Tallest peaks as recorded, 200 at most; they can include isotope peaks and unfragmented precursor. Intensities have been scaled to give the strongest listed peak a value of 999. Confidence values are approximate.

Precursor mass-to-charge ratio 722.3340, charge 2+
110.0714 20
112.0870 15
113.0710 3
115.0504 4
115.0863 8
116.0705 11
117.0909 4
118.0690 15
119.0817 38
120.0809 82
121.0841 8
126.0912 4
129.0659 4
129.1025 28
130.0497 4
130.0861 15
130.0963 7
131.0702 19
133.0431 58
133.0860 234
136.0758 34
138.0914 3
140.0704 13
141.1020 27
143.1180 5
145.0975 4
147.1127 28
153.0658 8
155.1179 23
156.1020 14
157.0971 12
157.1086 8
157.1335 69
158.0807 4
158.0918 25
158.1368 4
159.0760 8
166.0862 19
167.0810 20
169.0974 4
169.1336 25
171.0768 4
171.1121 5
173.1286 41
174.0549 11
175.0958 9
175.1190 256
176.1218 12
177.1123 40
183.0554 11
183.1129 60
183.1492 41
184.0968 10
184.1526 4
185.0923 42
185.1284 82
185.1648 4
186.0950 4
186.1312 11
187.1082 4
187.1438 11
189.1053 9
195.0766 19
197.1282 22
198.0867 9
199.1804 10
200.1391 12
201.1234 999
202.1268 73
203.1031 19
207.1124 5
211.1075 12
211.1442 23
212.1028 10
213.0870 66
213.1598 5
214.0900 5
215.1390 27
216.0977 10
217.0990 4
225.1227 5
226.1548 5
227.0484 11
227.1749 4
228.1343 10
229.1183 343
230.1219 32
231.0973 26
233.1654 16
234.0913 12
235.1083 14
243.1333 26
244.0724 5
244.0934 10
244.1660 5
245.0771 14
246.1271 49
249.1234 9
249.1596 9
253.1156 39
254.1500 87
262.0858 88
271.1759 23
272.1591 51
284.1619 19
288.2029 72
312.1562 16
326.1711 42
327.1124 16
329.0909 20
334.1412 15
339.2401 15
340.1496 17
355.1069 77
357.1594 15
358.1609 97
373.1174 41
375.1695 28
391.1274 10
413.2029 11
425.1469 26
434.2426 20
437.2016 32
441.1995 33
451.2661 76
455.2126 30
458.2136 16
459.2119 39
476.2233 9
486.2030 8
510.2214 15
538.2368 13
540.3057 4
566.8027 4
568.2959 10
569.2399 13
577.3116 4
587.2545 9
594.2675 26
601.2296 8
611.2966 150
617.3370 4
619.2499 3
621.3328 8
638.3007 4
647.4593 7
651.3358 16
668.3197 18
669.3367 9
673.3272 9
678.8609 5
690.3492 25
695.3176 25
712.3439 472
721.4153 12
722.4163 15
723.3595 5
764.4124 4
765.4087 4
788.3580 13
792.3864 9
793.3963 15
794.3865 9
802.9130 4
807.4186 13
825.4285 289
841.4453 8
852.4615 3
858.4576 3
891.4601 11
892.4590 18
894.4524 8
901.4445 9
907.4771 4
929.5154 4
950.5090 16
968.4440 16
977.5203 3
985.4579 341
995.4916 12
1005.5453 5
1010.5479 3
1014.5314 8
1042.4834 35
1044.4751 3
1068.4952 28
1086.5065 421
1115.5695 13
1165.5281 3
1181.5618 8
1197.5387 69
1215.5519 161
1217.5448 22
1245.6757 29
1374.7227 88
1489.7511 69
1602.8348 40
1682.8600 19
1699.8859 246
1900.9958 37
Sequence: DLETC(cam)ITC(cam)YLR
Probability correct: 0.99
Formula: C60H98N16O21S2 | Calculated mass: 1442.6534 Da | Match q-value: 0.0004 | Precursor neutral mass: 1442.653 Da | Residues the ladder does not order: D1-L2
Labelled peaks:
- 175.1190: y1
- 288.2029: y2
- 451.2661: y3
- 611.2966: y4
- 712.3439: y5
- 825.4285: y6
- 985.4579: y7
- 1086.5065: y8
- 1215.5519: y9
- 229.1183: b2
- 358.1609: b3
- 459.2119: b4
- 157.1086: y1-H2O
- 158.0918: y1-NH3
- 271.1759: y2-NH3
- 434.2426: y3-NH3
- 594.2675: y4-NH3
- 695.3176: y5-NH3
- 807.4186: y6-H2O
- 1068.4952: y8-H2O
- 1197.5387: y9-H2O
- 211.1075: b2-H2O
- 340.1496: b3-H2O
- 441.1995: b4-H2O
- 601.2296: b5-H2O
- 201.1234: a2
- 187.1438: internal-IT-CO
- 197.1282: internal-IT-H2O
- 203.1031: internal-ET-CO
- 213.0870: internal-ET-H2O
- 215.1390: internal-IT
- 225.1227: internal-LE-H2O
- 231.0973: internal-ET
- 234.0913: internal-TC(cam)-CO
- 243.1333: internal-LE
- 262.0858: internal-TC(cam)
- 357.1594: internal-TC(cam)I-H2O
- 373.1174: internal-ETC(cam)-H2O
- 375.1695: internal-TC(cam)I
- 391.1274: internal-ETC(cam)
- 425.1469: internal-TC(cam)Y
- 538.2368: internal-ITC(cam)Y
- 112.0870: imm(R-NH3)
- 133.0431: imm(C(cam))
- 136.0758: imm(Y)
- 176.1218: y1 iso1
- 202.1268: a2 iso1
- 214.0900: internal-ET-H2O iso1
- 230.1219: b2 iso1

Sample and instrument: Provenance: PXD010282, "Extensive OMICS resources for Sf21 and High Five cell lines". Species listed for the study: Spodoptera frugiperda and Trichoplusia ni. Conditions of this sample: strain: Sf21; material: cells; extract: tryptic peptides, high pH reversed-phase prefractionated; method: MaxQuant Andromeda peak list, HCD FTMS. Digestion of the proteins employed trypsin. Charge deconvolution was applied to those fragments whose charge was readable.